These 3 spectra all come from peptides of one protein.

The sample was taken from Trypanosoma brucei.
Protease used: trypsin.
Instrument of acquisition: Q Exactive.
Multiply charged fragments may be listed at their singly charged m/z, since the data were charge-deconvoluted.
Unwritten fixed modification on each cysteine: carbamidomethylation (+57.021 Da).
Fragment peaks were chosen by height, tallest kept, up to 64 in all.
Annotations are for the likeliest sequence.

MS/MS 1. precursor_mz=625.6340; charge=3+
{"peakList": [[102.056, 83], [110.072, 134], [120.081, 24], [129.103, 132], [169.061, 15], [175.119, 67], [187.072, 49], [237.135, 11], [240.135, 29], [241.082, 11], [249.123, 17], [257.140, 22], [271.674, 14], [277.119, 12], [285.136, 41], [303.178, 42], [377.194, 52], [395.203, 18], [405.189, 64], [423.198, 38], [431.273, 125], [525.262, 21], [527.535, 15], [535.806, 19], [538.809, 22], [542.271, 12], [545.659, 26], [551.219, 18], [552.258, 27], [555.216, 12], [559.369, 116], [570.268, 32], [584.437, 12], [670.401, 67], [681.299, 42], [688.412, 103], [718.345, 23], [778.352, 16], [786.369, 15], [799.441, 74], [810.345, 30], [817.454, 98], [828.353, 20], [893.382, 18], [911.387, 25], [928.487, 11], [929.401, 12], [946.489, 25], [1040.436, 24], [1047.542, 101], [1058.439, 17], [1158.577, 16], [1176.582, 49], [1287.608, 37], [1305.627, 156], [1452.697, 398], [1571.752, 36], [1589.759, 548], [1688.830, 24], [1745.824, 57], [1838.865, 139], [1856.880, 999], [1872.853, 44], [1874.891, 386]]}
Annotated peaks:
- 175.119: y1
- 303.178: y2
- 431.273: y3
- 559.369: y4
- 688.412: y5
- 817.454: y6
- 946.489: y7
- 1047.542: y8
- 1176.582: y9
- 1305.627: y10
- 1452.697: y11
- 1589.759: y12
- 1688.830: y13
- 187.072: b2
- 423.198: b4
- 570.268: b5
- 828.353: b7
- 929.401: b8
- 1058.439: b9
- 271.674: y4-NH3++
- 670.401: y5-H2O
- 799.441: y6-H2O
- 928.487: y7-H2O
- 1158.577: y9-H2O
- 1287.608: y10-H2O
- 718.345: y11-NH3++
- 1571.752: y12-H2O
- 169.061: b2-H2O
- 405.189: b4-H2O
- 552.258: b5-H2O
- 681.299: b6-H2O
- 810.345: b7-H2O
- 911.387: b8-H2O
- 1040.436: b9-H2O
- 778.352: b13-NH3++
- 102.056: a1
- 395.203: a4
- 542.271: a5
- 1874.891: p
- 237.135: int VH
- 249.123: int FE-CO
- 257.140: int HF-CO
- 277.119: int FE
- 285.136: int HF
- 110.072: immonium H
- 120.081: immonium F
Proposed peptides:
1. EGVHFEETEEEKKQR, probability 0.99

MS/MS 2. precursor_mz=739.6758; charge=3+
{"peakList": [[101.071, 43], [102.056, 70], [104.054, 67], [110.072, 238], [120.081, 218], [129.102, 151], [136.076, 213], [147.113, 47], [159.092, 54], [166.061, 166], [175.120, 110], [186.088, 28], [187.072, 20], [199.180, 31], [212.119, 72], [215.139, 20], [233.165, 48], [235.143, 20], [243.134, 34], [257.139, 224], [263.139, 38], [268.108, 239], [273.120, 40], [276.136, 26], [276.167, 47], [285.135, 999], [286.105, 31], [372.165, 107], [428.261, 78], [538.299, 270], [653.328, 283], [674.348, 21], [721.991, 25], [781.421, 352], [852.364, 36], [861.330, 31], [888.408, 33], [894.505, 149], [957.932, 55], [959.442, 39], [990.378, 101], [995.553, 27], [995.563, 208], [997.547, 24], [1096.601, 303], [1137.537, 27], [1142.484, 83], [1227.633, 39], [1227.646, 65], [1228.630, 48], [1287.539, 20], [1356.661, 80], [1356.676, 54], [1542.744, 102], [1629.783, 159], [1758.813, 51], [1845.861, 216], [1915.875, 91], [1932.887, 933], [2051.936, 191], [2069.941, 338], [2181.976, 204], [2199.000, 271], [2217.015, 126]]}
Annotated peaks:
- 175.120: y1
- 276.167: y2
- 538.299: y4
- 653.328: y5
- 781.421: y6
- 894.505: y7
- 995.553: y8
- 1096.601: y9
- 1227.646: y10
- 1356.676: y11
- 1542.744: y13
- 1629.783: y14
- 1758.813: y15
- 1845.861: y16
- 1932.887: y17
- 2069.941: y18
- 285.135: b2
- 372.165: b3
- 861.330: b8
- 990.378: b9
- 1915.875: y17-NH3
- 957.932: y17-H2O++
- 2051.936: y18-H2O
- 257.139: a2
- 2217.015: p
- 187.072: int GE
- 215.139: int TL
- 235.143: int YV-CO
- 263.139: int YV
- 102.056: immonium E
- 104.054: immonium M
- 110.072: immonium H
- 120.081: immonium F
- 136.076: immonium Y
Proposed peptides:
1. FHSSESGEEMTTLKDYVTR, probability 0.99

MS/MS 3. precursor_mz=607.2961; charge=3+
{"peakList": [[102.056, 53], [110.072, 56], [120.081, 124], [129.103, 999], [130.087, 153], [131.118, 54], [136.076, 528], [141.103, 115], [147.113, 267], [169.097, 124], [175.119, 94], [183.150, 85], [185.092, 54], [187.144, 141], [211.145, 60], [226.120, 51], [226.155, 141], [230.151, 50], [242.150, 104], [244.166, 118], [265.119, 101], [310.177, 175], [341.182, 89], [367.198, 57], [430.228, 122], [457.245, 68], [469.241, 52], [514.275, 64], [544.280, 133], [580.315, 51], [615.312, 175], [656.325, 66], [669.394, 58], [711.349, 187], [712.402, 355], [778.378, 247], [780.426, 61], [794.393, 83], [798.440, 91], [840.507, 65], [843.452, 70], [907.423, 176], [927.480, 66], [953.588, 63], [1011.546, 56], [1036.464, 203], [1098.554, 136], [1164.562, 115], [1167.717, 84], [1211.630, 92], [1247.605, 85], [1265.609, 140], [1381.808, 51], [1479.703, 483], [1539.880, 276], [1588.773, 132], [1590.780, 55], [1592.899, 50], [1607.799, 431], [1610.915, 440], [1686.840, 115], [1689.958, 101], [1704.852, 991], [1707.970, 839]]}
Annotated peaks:
- 147.113: y1
- 310.177: y2
- 457.245: y3
- 544.280: y4
- 615.312: y5
- 778.378: y6
- 907.423: y7
- 1036.464: y8
- 1164.562: y9
- 1265.609: y10
- 1479.703: y12
- 1607.799: y13
- 1704.852: y14
- 341.182: b3
- 656.325: b6
- 129.103: y1-H2O
- 130.087: y1-NH3
- 1247.605: y10-H2O
- 1590.780: y13-NH3
- 1686.840: y14-H2O
- 185.092: a2
- 226.155: int PK
- 230.151: int TK
- 669.394: int PKDVTK
- 102.056: immonium E
- 120.081: immonium F
- 136.076: immonium Y
Proposed peptides:
1. DPKDVTKEEYASFYK, probability 0.99

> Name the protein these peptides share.
Heat shock protein 83 (HSP83, P12861).

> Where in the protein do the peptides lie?
DPKDVTKEEYASFYK (275-289), FHSSESGEEMTTLKDYVTR (440-458), EGVHFEETEEEKKQR (522-536).

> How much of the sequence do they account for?
Coverage 7% (49/703 residues).